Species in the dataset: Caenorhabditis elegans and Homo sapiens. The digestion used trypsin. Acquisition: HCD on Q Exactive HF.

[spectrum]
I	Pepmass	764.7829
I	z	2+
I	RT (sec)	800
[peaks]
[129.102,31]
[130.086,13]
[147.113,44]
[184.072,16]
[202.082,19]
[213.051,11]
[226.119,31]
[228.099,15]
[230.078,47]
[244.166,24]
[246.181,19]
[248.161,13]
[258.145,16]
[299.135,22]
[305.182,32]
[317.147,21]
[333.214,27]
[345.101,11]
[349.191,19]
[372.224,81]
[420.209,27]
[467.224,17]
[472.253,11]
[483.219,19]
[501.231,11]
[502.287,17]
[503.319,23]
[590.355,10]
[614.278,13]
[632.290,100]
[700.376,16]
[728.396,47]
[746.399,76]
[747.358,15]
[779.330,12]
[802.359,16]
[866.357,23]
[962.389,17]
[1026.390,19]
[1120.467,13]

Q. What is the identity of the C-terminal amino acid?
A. Lysine (K).

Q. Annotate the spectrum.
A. 147.11 is y1, 248.16 is y2, 305.18 is y3, 420.21 is y4, 632.29 is y6, 779.33 is y7, 866.36 is y8, 1026.39 is y9, 230.08 is b2, 345.10 is b3, 129.10 is y1-18, 130.09 is y1-17, 614.28 is y6-18, 802.36 is y8-64, 962.39 is y9-64, 1120.47 is y11-64, 213.05 is b2-17, 202.08 is a2

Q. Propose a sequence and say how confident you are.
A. NDDGTC(cam)SM(ox)PDDGTK [confident, 99%]

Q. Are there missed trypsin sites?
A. None were missed.

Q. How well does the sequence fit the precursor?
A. Error +3.9 ppm vs. calculated m/z 764.7800.